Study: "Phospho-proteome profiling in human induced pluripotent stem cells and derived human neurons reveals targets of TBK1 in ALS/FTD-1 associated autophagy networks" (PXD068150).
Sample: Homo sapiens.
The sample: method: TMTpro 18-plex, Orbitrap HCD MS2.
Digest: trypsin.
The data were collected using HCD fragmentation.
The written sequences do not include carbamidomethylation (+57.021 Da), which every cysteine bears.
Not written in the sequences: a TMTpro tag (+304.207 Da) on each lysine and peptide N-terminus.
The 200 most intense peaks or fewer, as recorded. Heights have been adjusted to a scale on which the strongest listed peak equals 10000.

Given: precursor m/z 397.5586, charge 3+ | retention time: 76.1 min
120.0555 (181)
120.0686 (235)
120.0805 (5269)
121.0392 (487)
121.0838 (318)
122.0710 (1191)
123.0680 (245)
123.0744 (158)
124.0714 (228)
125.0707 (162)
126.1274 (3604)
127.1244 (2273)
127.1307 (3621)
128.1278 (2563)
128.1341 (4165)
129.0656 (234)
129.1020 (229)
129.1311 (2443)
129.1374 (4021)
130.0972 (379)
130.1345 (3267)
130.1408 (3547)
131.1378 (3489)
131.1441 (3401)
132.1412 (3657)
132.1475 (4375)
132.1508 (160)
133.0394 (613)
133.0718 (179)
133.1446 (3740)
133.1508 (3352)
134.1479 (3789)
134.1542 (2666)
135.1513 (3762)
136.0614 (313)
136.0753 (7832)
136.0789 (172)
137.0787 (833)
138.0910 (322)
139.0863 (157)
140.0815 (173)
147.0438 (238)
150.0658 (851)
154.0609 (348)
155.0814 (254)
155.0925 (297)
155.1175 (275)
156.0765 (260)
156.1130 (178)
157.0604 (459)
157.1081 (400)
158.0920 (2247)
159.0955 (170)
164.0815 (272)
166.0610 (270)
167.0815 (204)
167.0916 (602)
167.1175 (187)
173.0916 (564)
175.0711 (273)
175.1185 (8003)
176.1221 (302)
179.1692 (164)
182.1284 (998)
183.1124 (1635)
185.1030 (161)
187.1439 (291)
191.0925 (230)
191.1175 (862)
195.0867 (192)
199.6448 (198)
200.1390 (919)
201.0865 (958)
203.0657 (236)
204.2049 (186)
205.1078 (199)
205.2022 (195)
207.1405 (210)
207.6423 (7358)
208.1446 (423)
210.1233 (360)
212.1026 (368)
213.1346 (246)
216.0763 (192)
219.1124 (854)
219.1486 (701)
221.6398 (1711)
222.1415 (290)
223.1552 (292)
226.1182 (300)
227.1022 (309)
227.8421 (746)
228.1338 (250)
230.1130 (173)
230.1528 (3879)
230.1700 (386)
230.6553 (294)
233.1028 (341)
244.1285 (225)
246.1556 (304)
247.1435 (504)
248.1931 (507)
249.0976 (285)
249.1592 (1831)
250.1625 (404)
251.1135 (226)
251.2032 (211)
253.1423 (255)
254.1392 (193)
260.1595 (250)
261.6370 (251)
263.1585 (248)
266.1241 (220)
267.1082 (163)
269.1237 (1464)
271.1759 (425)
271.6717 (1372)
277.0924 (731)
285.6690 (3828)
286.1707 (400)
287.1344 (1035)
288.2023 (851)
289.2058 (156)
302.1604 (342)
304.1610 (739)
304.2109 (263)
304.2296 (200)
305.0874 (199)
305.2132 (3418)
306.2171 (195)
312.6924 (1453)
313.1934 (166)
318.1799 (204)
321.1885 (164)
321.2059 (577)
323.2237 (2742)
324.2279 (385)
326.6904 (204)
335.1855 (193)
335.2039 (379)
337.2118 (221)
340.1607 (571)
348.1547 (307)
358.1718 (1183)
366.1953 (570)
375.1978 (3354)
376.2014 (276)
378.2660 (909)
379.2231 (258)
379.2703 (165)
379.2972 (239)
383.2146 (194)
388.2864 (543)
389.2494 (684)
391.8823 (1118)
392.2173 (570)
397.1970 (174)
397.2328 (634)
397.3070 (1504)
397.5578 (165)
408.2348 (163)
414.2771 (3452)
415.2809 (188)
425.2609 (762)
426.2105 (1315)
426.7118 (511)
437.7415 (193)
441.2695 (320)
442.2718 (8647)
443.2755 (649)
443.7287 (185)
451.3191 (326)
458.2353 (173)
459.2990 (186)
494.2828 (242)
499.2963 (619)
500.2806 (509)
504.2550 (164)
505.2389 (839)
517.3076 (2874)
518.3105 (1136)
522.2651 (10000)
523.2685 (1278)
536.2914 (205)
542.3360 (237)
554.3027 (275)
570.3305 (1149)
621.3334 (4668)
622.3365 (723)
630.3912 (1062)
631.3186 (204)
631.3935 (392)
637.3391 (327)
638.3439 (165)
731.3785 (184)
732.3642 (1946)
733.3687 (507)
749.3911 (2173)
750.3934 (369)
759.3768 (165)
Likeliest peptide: HQVFAER, very strong
Molecular formula: C47[13C]7H84N14[15N]2O14
Backbone bonds with an ion: 6 of 6
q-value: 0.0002
Protein: Endonuclease/exonuclease/phosphatase family domain-containing protein 1 (EEPD1, Q7L9B9)
Location: 193-199
Species: Homo sapiens
Measured neutral mass: 1189.654 Da
Ions assigned: 120.08 imm(F) | 121.08 imm(F) isotope | 126.13 reporter ion | 127.12 reporter ion | 127.13 reporter ion | 128.13 reporter ion | 128.13 reporter ion | 129.13 reporter ion | 129.14 reporter ion | 130.13 reporter ion | 130.14 reporter ion | 131.14 reporter ion | 131.14 reporter ion | 132.14 reporter ion | 132.15 reporter ion | 132.15 reporter ion | 133.14 reporter ion | 133.15 reporter ion | 134.15 reporter ion | 134.15 reporter ion | 135.15 reporter ion | 157.11 y1-H2O | 158.09 y1-NH3 | 159.10 y1-NH3 isotope | 173.09 int(AE-CO) | 175.12 y1 | 176.12 y1 isotope | 191.12 int(FA-CO) | 200.14 int(QV-CO) | 201.09 int(AE) | 219.11 int(FA) | 219.15 int(VF-CO) | 221.64 b1++ | 222.14 b1++ isotope | 228.13 int(QV) | 247.14 int(VF) | 261.64 y4++ | 285.67 b2++ | 286.17 b2++ isotope | 287.13 y2-NH3 | 304.16 y2 | 305.21 cleaved tag | 306.22 cleaved tag isotope | 318.18 int(VFA) | 326.69 b3-NH3++ | 335.20 b3++ | 348.15 int(FAE) | 358.17 y3-NH3 | 366.20 y6-H2O++ | 375.20 y3 | 376.20 y3 isotope | 391.88 parent-NH3+++ | 392.22 parent-NH3+++ isotope | 397.56 parent+++ | 414.28 a1 | 415.28 a1 isotope | 442.27 b1 | 443.28 b1 isotope | 504.26 y4-H2O | 505.24 y4-NH3 | 522.27 y4 | 523.27 y4 isotope | 542.34 a2 | 570.33 b2 | 621.33 y5 | 622.34 y5 isotope | 731.38 y6-H2O | 732.36 y6-NH3 | 733.37 y6-NH3 isotope | 749.39 y6 | 750.39 y6 isotope